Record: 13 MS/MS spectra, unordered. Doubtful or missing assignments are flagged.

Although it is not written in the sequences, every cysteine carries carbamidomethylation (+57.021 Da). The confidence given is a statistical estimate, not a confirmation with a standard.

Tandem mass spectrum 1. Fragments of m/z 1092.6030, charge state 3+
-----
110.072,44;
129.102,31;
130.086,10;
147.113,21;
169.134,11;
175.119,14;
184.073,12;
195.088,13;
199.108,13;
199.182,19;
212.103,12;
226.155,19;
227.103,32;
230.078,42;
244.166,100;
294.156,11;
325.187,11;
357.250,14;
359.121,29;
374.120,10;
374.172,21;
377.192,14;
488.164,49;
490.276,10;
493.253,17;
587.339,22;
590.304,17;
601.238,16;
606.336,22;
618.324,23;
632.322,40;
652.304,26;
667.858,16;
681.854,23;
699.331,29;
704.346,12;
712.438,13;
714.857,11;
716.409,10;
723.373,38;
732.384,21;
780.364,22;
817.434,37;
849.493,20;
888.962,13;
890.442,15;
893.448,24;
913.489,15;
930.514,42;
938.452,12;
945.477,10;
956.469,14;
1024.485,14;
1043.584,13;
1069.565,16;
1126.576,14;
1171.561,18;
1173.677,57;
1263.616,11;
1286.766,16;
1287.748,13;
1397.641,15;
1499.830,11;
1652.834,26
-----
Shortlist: unknown

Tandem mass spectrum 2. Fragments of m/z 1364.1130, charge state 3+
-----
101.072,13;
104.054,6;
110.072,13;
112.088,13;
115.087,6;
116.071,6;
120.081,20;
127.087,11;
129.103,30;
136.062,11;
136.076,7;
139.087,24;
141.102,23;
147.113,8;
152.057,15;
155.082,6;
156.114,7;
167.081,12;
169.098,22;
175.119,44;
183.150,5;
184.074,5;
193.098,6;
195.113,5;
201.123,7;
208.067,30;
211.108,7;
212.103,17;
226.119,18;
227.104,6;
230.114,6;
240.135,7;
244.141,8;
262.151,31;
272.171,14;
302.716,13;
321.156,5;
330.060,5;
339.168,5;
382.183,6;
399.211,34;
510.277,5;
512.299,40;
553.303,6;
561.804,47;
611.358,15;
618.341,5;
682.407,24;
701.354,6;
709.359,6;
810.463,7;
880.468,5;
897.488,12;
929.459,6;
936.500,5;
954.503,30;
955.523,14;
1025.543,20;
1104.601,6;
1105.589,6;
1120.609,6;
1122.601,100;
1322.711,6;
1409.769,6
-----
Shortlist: not identified

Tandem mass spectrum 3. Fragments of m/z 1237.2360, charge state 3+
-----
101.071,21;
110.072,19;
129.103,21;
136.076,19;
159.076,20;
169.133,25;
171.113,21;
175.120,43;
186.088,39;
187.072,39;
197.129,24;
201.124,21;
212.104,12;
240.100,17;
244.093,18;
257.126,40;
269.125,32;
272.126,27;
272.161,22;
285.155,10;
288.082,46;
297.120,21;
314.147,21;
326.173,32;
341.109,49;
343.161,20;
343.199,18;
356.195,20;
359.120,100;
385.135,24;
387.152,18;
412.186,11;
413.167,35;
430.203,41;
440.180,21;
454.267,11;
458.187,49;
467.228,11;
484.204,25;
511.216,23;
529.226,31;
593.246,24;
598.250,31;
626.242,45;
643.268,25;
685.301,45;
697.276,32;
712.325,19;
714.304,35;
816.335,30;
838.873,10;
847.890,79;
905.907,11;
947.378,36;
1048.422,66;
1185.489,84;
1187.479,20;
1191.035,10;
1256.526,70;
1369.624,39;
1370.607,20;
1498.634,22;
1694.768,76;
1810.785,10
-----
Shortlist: no peptide assigned

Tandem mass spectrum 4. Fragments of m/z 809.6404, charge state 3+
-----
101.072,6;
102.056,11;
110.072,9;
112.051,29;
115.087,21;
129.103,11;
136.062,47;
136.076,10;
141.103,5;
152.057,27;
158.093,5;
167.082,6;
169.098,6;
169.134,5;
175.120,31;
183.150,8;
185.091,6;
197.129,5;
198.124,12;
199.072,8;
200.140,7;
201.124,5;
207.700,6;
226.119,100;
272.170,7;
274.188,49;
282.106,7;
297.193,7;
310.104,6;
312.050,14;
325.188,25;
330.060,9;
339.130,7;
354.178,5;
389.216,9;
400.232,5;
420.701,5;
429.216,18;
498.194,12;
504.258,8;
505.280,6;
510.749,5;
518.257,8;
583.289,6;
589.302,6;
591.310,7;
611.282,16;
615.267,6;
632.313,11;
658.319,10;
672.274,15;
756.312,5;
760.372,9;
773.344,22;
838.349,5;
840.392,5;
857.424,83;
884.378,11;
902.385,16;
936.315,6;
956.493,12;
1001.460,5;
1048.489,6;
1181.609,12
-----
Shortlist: none found

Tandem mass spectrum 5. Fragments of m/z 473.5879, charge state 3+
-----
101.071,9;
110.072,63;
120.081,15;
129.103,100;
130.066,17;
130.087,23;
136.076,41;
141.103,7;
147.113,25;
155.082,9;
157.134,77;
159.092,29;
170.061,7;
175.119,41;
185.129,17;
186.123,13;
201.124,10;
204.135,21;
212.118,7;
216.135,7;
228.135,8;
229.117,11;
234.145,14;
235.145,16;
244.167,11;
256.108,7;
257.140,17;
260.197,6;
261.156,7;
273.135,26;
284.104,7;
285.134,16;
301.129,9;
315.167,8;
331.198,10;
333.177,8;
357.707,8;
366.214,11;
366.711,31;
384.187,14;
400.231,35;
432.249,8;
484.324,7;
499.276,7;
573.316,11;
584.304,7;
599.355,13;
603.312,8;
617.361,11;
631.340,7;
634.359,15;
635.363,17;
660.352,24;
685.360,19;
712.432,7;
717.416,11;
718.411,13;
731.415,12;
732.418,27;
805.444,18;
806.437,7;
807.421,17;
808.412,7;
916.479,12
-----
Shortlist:
  ALNWQSTGKVEGK picked at isotope +1	90%
Monoisotopic mass: 1416.7361 Da
Order not fixed by the main ion series: A1-L2, N3-Q5, G8-K9
Matched peaks: imm. Q (101.071) | y(1)-H2O (129.103) | y(1)-NH3 (130.087) | y(1) (147.113) | a(2) (157.134) | imm. W (159.092) | b(2) (185.129) | y(2)-H2O (186.123) | y(2) (204.135) | y(3)-H2O (315.167) | y(3) (333.177) | y(4) (432.249) | y(6)-H2O (599.355) | y(6) (617.361) | y(7) (718.411) | y(8) (805.444) | y(9)-NH3 (916.479)

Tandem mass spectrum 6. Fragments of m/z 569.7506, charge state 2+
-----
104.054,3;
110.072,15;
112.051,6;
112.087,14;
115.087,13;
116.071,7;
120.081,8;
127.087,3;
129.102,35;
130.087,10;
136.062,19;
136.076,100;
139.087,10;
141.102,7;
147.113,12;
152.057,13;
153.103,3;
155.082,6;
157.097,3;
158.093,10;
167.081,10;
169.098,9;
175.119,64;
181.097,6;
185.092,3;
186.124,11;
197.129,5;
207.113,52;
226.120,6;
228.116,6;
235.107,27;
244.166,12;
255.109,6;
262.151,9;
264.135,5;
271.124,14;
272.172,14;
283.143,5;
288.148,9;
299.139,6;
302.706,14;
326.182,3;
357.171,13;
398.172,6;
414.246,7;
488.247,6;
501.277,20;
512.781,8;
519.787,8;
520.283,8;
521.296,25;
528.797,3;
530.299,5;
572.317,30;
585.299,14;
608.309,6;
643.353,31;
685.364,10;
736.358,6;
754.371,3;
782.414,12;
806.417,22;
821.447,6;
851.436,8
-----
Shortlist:
  AYYAAS[+79.9663]AVSR	80%
  AYYAASAVS[+79.9663]R	10%
These differ only in where the modification sits.
Organism: Neurospora crassa
Matched peaks (best match): imm. R-NH3 (112.087) | imm. Y (136.076) | y(1)-NH3 (158.093) | y(1) (175.119) | a(2) (207.113) | b(2) (235.107) | y(2) (262.151) | b(3) (398.172) | y(4)-H2O (414.246) | y(5)-H3PO4 (501.277) | y(6)-H3PO4 (572.317) | y(7)-H3PO4 (643.353) | y(8)-H3PO4 (806.417)

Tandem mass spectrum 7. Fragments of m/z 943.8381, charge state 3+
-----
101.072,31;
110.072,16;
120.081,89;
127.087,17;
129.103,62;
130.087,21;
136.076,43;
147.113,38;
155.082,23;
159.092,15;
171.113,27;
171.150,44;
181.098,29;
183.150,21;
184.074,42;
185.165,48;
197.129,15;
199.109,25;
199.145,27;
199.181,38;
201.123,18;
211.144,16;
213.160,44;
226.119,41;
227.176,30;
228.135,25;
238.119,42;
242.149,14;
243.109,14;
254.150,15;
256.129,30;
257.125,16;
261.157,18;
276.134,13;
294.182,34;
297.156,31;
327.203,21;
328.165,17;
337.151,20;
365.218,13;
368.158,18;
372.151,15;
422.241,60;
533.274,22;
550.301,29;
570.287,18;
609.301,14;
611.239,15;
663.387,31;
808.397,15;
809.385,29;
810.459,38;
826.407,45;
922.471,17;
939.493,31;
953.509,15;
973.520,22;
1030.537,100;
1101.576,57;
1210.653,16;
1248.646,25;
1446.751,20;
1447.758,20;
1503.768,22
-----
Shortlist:
  LLEPQAWLNDNVIIGSISHIANAVNK	60%
Matched peaks: imm. Q (101.072) | imm. H (110.072) | y(1)-H2O (129.103) | y(1)-NH3 (130.087) | y(1) (147.113) | imm. W (159.092) | a(2) (199.181) | b(2) (227.176) | y(2) (261.157) | y(7)²⁺ (365.218) | y(9) (953.509) | y(12) (1210.653)

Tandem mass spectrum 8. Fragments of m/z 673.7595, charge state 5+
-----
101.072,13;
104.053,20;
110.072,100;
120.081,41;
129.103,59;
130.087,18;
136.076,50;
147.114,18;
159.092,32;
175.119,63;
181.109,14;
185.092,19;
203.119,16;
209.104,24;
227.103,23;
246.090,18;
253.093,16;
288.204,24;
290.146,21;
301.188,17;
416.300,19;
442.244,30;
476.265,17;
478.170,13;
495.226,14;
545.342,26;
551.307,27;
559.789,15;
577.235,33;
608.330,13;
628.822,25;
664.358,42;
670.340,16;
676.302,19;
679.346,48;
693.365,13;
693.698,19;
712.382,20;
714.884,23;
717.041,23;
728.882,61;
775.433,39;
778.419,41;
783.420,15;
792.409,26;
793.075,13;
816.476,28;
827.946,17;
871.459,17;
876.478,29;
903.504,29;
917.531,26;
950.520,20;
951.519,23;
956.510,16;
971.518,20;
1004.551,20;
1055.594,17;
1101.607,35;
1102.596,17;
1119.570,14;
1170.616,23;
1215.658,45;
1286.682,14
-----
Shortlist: not identified

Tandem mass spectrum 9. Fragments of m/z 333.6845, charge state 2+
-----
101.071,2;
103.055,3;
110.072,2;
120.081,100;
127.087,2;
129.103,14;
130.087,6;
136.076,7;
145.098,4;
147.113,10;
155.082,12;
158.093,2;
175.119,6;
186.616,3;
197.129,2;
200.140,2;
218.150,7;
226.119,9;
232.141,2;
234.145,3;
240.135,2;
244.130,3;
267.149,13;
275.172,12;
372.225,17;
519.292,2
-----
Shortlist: none found

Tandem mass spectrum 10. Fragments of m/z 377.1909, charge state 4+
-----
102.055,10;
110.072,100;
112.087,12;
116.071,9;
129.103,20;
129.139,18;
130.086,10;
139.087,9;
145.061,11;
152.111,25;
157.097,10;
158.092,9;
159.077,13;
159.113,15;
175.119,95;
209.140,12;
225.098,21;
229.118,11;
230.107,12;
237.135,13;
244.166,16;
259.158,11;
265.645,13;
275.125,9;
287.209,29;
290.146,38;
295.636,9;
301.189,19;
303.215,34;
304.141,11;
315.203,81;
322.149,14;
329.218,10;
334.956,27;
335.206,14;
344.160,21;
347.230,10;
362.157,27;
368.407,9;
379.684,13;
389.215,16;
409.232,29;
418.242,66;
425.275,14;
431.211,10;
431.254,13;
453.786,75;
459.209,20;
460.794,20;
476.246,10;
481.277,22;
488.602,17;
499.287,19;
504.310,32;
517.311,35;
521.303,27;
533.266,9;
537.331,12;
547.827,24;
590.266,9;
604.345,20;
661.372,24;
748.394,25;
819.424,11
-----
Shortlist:
  PSHHVEASGSVDRK	90%
Monoisotopic mass: 1504.7383 Da
Order not fixed by the main ion series: P1-H3, V5-E6, R13-K14
Matched peaks: imm. E (102.055) | imm. H (110.072) | imm. R-NH3 (112.087) | y(1)-H2O (129.103) | y(1)-NH3 (130.086) | y(2)²⁺ (152.111) | a(2) (157.097) | b(4)²⁺ (230.107) | y(4)²⁺ (259.158) | y(2) (303.215) | b(3)-H2O (304.141) | b(3) (322.149) | b(6)²⁺ (344.160) | int. SHH (362.157) | b(7)²⁺ (379.684) | y(3) (418.242) | b(4) (459.209) | y(4) (517.311) | y(5) (604.345) | y(6) (661.372) | y(7) (748.394) | y(8) (819.424)

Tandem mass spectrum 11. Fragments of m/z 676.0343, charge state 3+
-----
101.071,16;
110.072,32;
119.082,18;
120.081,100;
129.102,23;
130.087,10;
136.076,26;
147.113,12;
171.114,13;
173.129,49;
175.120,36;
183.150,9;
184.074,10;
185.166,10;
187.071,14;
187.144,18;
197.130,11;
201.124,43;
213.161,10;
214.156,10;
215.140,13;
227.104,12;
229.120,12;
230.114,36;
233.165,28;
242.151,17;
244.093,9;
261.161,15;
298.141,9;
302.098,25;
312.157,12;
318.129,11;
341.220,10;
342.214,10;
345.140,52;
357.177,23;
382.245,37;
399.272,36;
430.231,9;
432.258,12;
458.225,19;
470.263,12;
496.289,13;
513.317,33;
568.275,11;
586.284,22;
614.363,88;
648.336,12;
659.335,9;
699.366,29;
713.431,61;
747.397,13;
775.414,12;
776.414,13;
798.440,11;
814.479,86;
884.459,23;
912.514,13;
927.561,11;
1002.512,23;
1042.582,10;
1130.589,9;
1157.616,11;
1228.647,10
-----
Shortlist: unidentified

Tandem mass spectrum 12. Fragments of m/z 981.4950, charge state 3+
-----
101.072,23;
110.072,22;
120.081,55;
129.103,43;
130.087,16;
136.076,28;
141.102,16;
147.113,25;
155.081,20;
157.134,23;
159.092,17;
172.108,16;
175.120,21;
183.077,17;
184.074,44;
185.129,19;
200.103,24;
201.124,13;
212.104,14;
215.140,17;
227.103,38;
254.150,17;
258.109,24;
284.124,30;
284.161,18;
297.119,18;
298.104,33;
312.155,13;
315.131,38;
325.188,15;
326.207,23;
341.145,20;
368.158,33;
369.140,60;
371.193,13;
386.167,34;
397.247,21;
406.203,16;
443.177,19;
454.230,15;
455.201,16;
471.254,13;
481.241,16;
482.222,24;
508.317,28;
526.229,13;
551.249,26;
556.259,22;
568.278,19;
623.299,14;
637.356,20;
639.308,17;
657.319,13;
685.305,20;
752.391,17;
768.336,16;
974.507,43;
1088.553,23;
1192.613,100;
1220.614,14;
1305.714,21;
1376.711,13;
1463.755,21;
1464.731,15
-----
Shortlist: no peptide assigned

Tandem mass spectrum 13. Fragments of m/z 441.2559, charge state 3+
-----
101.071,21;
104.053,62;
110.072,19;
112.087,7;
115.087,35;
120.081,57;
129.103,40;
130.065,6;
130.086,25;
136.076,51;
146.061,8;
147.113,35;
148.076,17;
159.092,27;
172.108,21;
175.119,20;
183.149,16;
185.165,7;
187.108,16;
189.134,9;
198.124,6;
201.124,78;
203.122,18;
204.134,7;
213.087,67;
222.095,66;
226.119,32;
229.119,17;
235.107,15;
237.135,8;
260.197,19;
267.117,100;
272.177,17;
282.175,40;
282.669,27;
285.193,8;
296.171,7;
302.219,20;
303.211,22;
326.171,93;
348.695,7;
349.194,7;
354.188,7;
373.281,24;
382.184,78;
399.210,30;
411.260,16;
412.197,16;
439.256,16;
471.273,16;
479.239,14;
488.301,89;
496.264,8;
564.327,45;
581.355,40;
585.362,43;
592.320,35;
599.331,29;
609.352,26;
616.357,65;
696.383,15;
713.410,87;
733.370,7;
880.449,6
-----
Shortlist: unknown

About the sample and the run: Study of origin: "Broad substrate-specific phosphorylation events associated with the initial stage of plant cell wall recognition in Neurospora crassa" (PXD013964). Biological source: Neurospora crassa. The peptides come from proteins digested with trypsin. MS used: Q Exactive.